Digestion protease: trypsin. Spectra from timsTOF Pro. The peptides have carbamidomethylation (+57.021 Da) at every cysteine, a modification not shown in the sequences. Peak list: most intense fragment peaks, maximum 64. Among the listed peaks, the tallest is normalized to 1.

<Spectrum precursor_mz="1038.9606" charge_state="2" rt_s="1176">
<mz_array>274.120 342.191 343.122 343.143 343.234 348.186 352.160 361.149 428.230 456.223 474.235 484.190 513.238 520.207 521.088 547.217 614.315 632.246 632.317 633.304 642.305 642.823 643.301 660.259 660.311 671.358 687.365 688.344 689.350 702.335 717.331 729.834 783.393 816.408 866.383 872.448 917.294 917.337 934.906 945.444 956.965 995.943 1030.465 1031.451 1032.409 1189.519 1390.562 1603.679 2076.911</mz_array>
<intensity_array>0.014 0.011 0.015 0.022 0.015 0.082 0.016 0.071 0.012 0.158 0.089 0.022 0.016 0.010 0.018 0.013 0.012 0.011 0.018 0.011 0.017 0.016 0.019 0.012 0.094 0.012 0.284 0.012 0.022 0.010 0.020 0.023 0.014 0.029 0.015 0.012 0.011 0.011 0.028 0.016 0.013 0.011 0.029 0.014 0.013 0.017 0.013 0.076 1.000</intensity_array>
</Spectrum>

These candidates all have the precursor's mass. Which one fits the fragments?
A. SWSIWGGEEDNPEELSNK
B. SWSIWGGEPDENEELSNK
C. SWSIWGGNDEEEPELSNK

C, SWSIWGGNDEEEPELSNK. Number of matched b and y ions: 8 for A, 7 for B and 12 for C.

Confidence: confident, 99%
Peak labels:
274.120: b2+
343.143: b3-H2O+
348.186: y3+
361.149: b3+
456.223: b4-H2O+
474.235: b4+
632.317: a5+
642.305: b5-H2O+
660.311: b5+
687.365: y6+
717.331: b6+
816.408: y7+
945.444: y8+
1189.519: y10+
1390.562: b12+
1603.679: y14+
2076.911: prec+